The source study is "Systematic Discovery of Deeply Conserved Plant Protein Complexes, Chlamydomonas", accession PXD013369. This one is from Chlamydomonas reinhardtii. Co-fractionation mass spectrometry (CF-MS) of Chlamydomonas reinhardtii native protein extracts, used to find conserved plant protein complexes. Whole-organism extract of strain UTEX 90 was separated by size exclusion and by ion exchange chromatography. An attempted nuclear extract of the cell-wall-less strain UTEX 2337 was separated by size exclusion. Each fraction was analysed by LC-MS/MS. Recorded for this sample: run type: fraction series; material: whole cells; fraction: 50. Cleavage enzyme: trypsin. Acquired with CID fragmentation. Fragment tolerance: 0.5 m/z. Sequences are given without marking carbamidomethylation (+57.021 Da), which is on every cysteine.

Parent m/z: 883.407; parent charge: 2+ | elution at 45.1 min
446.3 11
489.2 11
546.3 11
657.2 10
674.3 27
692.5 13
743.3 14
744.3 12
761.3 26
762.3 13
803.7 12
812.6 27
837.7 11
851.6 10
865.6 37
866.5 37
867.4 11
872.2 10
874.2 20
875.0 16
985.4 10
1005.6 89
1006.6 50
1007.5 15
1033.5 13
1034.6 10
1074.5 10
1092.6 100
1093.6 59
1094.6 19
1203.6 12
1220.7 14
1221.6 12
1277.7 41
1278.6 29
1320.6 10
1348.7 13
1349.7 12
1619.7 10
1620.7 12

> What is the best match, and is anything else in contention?
AACDAGQSPSEFVEGLK [almost certain]

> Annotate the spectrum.
| m/z | ion |
|---|---|
| 446.3 | y4 |
| 489.2 | b5 |
| 546.3 | b6 |
| 657.2 | b7-NH3 |
| 674.3 | b7 |
| 692.5 | y6 |
| 743.3 | b8-H2O |
| 761.3 | b8 |
| 762.3 | b8 isotope |
| 812.6 | y15^2+ |
| 1005.6 | y9 |
| 1006.6 | y9 isotope |
| 1074.5 | b11 |
| 1092.6 | y10 |
| 1093.6 | y10 isotope |
| 1203.6 | b12-H2O |
| 1220.7 | y11 |
| 1277.7 | y12 |
| 1278.6 | y12 isotope |
| 1320.6 | b13 |
| 1348.7 | y13 |
| 1349.7 | y13 isotope |
| 1619.7 | b16 |

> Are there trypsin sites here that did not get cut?
No, none.

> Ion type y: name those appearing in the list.
y4, y6, y9, y10, y11, y12, y13 and y15.

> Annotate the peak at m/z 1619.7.
Peak m/z 1619.7 -> b16: the first 16 residues (AACDAGQSPSEFVEGL), charge 1+.

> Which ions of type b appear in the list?
b5, b6, b7, b8, b11, b13 and b16.